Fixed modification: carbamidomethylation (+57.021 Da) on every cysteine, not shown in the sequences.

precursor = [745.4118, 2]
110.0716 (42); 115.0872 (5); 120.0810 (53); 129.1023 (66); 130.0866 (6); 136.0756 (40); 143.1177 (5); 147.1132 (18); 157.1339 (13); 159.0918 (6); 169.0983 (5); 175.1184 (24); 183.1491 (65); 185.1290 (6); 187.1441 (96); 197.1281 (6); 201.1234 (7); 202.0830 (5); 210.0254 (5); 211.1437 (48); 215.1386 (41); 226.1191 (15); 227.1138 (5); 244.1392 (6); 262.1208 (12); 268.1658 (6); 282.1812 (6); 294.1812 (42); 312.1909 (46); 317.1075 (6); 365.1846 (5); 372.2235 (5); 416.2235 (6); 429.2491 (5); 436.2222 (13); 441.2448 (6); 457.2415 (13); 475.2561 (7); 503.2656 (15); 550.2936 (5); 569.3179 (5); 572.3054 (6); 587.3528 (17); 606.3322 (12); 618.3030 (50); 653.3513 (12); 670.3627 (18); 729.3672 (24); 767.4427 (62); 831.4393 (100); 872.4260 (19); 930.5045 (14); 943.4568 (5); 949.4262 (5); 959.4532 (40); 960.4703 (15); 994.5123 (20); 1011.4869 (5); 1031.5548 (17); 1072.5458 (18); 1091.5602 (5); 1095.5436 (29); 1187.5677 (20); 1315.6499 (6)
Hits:
1. LAPLTYPQGLAM(ox)AK (confidence 0.99)
Monoisotopic mass: 1488.8010 Da | Error: +5.4 ppm | Intensity explained: 42% | Source protein: Ras-related C3 botulinum toxin substrate 1 (DPMN_035436, A0A9D4MBW9) | Location: 134-147 | Measured neutral mass: 1488.809 Da | Order not shown by the fragments: L1-A2, P7-Q8, G9-L10, M12-A13
Identified fragments: 147.1132 = y1, 365.1846 = y3, 436.2222 = y4, 606.3322 = y6, 831.4393 = y8, 416.2235 = y8++, 994.5123 = y9, 1095.5436 = y10, 653.3513 = y12++, 185.1290 = b2, 282.1812 = b3, 129.1023 = y1-H2O, 130.0866 = y1-NH3, 201.1234 = y2-NH3, 372.2235 = y4-CH4SO, 767.4427 = y8-CH4SO, 930.5045 = y9-CH4SO, 1031.5548 = y10-CH4SO, 157.1339 = a2, 294.1812 = internal PLT-H2O, 312.1909 = internal PLT, 475.2561 = internal PLTY, 572.3054 = internal PLTYP, 136.0756 = immonium Y
Probable second peptide in the scan: TLFNSDIEKDISSDTSGHLR (3+), giving 175.1184 = y1, 215.1386 = b2, 569.3179 = y5, 670.3627 = y6, 872.4260 = y8, 959.4532 = y9, 1072.5458 = y10, 1187.5677 = y11

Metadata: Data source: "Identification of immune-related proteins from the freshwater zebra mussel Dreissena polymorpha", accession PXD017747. The sample was obtained from Dreissena polymorpha. Protease for the digest: trypsin. The instrument was Q Exactive HF.